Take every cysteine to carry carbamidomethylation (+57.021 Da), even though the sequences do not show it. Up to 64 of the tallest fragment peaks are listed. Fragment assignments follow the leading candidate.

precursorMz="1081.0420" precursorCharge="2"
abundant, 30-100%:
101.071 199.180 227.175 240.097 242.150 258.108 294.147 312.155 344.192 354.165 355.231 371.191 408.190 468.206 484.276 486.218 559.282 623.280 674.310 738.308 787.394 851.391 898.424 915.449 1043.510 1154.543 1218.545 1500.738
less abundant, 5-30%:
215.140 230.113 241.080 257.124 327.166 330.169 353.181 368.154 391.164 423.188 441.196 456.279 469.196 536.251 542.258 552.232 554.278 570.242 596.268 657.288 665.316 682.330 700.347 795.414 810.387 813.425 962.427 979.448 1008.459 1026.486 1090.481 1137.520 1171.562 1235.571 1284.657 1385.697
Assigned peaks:
* 294.147 = y2 +M[Oxidation]K
* 408.190 = y3 +N
* 536.251 = y4 +Q
* 623.280 = y5 +S
* 738.308 = y6 +D
* 851.391 = y7 +L
* 979.448 = y8 +Q
* 1235.571 = y10 +QQ
* 227.175 = b2 +LL
* 355.231 = b3 +Q
* 484.276 = b4 +E
* 344.192 = y3-CH4SO
* 391.164 = y3-NH3
* 559.282 = y5-CH4SO
* 674.310 = y6-CH4SO
* 787.394 = y7-CH4SO
* 915.449 = y8-CH4SO
* 962.427 = y8-NH3
* 1043.510 = y9-CH4SO
* 1090.481 = y9-NH3
* 1171.562 = y10-CH4SO
* 1218.545 = y10-NH3
* 1284.657 = y11-CH4SO
* 1385.697 = y12-CH4SO
* 199.180 = a2
* 456.279 = a4
* 353.181 = internal LQE-H2O
* 371.191 = internal LQE
* 486.218 = internal QELD
* 101.071 = imm(Q)
Proposed peptide: LLQELDTLQQQLDSQNM[Oxidation]K (99%)
Modified residues: oxidation on M17; Theoretical neutral mass: 2160.0732 Da; Matched intensity: 59%; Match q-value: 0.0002; Order not fixed by the main ion series: L5-L8, M17-K18

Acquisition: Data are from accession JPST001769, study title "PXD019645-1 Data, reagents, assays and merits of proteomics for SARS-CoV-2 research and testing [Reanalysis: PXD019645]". The digestion used trypsin. Measurements were performed with Orbitrap Fusion Lumos as the instrument.